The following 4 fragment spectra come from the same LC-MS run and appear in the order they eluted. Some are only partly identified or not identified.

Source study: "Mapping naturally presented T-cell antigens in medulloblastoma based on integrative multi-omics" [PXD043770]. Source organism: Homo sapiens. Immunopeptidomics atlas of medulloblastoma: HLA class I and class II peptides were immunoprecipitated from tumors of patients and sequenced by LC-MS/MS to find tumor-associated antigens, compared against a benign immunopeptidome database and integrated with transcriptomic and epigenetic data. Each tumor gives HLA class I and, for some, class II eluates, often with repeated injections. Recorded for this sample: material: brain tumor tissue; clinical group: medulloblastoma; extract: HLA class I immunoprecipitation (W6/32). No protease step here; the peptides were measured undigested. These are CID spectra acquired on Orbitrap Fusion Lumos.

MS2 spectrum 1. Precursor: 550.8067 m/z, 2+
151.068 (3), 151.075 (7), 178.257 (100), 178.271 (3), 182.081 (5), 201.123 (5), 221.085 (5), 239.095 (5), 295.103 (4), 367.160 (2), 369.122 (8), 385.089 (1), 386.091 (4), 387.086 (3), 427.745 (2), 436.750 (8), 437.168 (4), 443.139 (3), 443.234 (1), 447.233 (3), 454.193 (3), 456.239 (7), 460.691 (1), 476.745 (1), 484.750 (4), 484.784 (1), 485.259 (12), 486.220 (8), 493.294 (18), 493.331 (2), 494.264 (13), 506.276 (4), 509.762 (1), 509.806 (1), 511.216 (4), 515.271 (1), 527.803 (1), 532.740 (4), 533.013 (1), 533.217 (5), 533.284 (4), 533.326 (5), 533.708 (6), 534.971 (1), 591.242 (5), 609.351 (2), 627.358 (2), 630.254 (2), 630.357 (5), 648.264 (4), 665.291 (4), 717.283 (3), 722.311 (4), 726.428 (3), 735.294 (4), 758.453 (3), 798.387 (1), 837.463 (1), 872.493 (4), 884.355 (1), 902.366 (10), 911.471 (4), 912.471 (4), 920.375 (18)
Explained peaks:
- y5, 630.357
- y6 +K, 758.453
- y7 +N, 872.493
- y7++, 436.750
- y8++ +L, 493.294
- b5, 627.358
- b6 +V, 726.428
- b7++ +Q, 427.745
- b8++ +D, 485.259
- y8-NH3++, 484.784
- b5-H2O, 609.351
- b7-NH3, 837.463
- b8-NH3++, 476.745
- a2, 201.123
What it could be:
  DLNKRVQDL | 99%
Probable co-eluting peptide: YTDGPGGSGQY/2 at m/z 551.23, with y1 182.081, y3 367.160, b4 437.168, y4 454.193, y5 511.216, b6 591.242, b7 648.264, y7 665.291, y8 722.311, b8 735.294, b10 920.375

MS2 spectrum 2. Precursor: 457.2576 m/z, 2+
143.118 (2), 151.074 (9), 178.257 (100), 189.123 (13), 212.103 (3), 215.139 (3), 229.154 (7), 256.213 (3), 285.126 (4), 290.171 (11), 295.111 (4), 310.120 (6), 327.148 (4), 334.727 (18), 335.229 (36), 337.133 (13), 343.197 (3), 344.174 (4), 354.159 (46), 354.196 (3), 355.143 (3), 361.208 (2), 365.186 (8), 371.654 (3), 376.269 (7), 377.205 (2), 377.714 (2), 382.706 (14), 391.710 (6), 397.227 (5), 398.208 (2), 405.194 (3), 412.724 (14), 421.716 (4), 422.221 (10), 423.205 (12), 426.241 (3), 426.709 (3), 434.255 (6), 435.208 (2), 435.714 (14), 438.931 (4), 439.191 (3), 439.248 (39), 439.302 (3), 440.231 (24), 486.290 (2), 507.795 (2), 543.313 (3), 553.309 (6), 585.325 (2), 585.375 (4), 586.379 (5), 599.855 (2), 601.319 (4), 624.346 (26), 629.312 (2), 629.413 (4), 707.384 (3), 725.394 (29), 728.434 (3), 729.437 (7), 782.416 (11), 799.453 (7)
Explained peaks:
- y2 +GL, 189.123
- y3 +T, 290.171
- y4 +A, 361.208
- b5, 553.309
- b6 +A, 624.346
- b7 +T, 725.394
- b8 +G, 782.416
- b8++, 391.710
- y4-H2O, 343.197
- b4-NH3++, 212.103
- b7-H2O, 707.384
- b7-H2O++, 354.196
- b8-H2O++, 382.706
What it could be:
  APRDIATGL | 90%

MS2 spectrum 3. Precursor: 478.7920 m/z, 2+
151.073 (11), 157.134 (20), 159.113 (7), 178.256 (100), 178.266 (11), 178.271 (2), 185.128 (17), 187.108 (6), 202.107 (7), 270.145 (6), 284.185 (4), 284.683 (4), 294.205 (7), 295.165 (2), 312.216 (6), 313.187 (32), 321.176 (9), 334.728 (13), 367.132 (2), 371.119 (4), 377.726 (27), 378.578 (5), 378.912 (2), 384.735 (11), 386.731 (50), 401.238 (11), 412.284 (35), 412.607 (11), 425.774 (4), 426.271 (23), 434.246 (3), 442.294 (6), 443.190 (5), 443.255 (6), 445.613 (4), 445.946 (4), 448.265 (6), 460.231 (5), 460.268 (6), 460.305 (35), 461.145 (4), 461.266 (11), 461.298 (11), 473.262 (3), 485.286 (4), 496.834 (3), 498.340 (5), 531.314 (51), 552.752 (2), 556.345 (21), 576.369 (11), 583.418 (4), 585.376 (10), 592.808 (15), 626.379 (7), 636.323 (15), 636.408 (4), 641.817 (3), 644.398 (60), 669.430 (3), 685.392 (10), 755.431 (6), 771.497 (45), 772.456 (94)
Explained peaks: no assignments
What it could be: unassigned

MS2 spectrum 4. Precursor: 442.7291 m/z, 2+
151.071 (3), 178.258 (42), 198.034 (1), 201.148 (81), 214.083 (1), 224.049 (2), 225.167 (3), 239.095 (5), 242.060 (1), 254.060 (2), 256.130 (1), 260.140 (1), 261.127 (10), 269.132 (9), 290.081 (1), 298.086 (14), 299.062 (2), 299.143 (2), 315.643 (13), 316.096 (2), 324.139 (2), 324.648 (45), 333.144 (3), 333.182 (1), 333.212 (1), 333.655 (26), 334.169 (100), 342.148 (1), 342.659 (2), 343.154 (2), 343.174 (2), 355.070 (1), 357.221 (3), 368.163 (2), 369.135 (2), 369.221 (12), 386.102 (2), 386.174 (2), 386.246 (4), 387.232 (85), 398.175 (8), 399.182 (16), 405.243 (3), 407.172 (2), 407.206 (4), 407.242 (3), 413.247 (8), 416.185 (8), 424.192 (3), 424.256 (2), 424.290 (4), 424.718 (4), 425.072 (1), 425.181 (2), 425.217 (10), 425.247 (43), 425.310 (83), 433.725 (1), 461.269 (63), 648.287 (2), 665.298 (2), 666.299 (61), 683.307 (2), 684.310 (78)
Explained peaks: no assignments
What it could be: unassigned